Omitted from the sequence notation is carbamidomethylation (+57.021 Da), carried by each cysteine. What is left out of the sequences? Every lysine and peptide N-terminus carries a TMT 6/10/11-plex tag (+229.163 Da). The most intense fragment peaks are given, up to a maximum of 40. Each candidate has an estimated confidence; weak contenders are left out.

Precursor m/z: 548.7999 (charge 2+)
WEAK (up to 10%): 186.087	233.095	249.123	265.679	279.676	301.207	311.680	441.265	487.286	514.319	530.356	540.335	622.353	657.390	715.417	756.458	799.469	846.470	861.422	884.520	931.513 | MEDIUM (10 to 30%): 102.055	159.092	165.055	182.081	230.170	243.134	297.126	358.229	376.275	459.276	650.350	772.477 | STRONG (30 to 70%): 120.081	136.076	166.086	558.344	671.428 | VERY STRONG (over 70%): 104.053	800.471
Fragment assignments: 166.086 is y(1) +F; 297.126 is y(2) +M; 358.229 is b(1) +Q; 459.276 is b(2) +T; 558.344 is b(3) +V; 671.428 is b(4) +L; 800.471 is b(5) +E; 931.513 is b(6) +M; 441.265 is b(2)-H2O; 540.335 is b(3)-H2O; 772.477 is a(5); 243.134 is int. LE; 102.055 is immonium E; 104.053 is immonium M; 120.081 is immonium F; 230.170 is whole tag
Assignment: QTVLEMF - near certain, 99%
Mass error: +1.4 ppm
Share of listed intensity explained: 72%
Protein match: Pyrroline-5-carboxylate reductase (proC, A0A6P1ZEE9)
Protein positions: 143-149
Protein's organism: Oceanidesulfovibrio marinus
Peptide ends: one end was not made by the enzyme

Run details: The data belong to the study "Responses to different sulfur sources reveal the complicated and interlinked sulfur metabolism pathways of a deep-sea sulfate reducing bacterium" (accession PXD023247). Sample: Oceanidesulfovibrio marinus. Experimental condition: run type: fraction series; strain: CS1; material: cells. The proteins underwent trypsin digestion. Mass spectrometer Q Exactive Plus, fragmentation HCD.